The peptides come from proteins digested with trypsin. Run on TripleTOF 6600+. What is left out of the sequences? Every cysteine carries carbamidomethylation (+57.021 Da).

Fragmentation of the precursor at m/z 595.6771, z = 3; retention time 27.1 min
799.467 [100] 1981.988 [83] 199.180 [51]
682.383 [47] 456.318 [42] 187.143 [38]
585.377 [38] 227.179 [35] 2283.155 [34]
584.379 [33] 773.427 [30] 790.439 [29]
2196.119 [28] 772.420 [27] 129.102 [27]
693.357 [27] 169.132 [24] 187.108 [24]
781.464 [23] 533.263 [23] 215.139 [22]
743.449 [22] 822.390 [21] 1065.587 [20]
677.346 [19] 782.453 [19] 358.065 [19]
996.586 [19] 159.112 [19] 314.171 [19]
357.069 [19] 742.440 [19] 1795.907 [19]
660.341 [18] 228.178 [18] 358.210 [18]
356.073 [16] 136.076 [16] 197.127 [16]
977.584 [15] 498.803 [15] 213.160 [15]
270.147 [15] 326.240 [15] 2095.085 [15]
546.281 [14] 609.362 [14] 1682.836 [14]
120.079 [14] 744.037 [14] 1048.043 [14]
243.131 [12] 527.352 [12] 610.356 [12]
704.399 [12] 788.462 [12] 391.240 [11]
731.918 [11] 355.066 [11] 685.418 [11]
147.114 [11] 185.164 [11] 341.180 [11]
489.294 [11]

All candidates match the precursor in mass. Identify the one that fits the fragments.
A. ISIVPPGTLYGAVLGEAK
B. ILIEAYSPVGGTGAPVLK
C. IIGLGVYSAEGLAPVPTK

B - ILIEAYSPVGGTGAPVLK.

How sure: 0.99
Explained peaks:
y1-H2O 129.102
imm. Y 136.076
y1 147.114
a2 199.180
b2 227.179
internal-IEA 314.171
internal-SPVG 341.180
y4 456.318
y11-H2O²⁺ 489.294
y5 527.352
y6 584.379
y7 685.418
y8 742.440
b7-H2O 772.420
y9-H2O 781.464
y9-NH3 782.453
b7 790.439
y9 799.467
y11-H2O 977.584
y12-NH3 1065.587